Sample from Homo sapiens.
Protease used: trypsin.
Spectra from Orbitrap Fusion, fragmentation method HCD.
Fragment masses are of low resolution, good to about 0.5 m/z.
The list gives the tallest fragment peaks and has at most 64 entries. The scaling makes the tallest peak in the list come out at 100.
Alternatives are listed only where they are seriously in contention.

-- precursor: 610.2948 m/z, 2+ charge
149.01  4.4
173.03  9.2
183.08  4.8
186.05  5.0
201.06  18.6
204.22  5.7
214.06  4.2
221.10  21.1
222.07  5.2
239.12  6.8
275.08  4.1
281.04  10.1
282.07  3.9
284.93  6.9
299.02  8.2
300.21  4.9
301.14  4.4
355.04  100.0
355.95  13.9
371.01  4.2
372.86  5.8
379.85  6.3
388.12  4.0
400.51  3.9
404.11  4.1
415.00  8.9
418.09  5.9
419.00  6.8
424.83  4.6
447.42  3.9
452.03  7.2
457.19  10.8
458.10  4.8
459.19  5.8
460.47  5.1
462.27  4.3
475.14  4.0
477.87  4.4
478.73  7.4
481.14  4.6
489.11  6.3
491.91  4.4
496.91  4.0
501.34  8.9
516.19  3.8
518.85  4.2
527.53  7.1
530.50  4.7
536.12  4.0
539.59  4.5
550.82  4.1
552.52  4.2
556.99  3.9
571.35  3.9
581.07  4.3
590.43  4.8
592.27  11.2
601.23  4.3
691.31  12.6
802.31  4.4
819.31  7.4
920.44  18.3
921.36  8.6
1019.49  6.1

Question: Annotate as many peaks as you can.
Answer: 201.06 = b2 | 920.44 = y9 | 691.31 = y7 | 457.19 = y5-H2O | 173.03 = a2 | 501.34 = a5 or y10-H2O²⁺ | 921.36 = y9+i | 819.31 = y8 | 1019.49 = y10 | 204.22 = y2 | 183.08 = b2-H2O | 802.31 = y8-NH3 | 275.08 = y3 | 404.11 = y4 | 475.14 = y5

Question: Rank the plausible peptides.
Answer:
- EAVTQTDAEAGK (secure)

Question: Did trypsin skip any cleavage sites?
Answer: Zero.

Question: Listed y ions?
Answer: y2, y3, y4, y5, y7, y8, y9 and y10.

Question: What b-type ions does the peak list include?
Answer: b2.

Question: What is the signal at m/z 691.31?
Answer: m/z 691.31 is assigned as y7, that is, the last 7 residues (TDAEAGK), charge 1+.